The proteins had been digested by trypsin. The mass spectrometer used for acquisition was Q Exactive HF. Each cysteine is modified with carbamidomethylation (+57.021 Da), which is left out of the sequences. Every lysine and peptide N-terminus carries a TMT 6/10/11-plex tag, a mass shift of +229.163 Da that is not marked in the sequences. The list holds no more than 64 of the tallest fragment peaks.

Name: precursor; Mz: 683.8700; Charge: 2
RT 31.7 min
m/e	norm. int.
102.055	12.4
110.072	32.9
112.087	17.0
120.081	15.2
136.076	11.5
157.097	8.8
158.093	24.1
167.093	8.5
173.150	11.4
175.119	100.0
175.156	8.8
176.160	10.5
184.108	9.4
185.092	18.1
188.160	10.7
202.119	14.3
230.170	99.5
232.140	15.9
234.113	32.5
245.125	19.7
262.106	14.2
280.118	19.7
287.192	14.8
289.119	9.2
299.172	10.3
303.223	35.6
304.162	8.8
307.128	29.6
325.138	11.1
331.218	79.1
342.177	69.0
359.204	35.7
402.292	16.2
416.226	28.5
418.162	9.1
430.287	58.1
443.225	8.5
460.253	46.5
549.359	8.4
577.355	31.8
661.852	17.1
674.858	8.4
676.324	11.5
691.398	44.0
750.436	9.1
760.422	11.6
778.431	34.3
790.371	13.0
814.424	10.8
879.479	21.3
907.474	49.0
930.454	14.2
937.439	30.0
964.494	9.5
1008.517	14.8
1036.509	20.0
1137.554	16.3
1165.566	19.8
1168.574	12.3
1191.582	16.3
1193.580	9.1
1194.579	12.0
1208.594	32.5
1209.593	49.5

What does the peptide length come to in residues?
The peptide has 10 residues.

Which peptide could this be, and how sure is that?
1) TVFNSETPSR (fairly confident)

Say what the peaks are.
{"175.119": "y1", "359.204": "y3", "460.253": "y4", "676.324": "y6", "790.371": "y7", "937.439": "y8", "1036.509": "y9", "331.218": "b1", "430.287": "b2", "577.355": "b3", "691.398": "b4", "778.431": "b5", "907.474": "b6", "1008.517": "b7", "158.093": "y1-17", "245.125": "y2-17", "342.177": "y3-17", "443.225": "y4-17", "760.422": "b5-18", "303.223": "a1", "402.292": "a2", "549.359": "a3", "750.436": "a5", "879.479": "a6", "674.858": "p-18^2", "157.097": "internal PS-28", "185.092": "internal PS", "102.055": "imm(E)", "112.087": "imm(R-17)", "120.081": "imm(F)", "230.170": "intact tag"}

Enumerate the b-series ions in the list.
b1, b2, b3, b4, b5, b6 and b7.

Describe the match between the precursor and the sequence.
The m/z calculates to 683.8618, so the error is +11.9 ppm.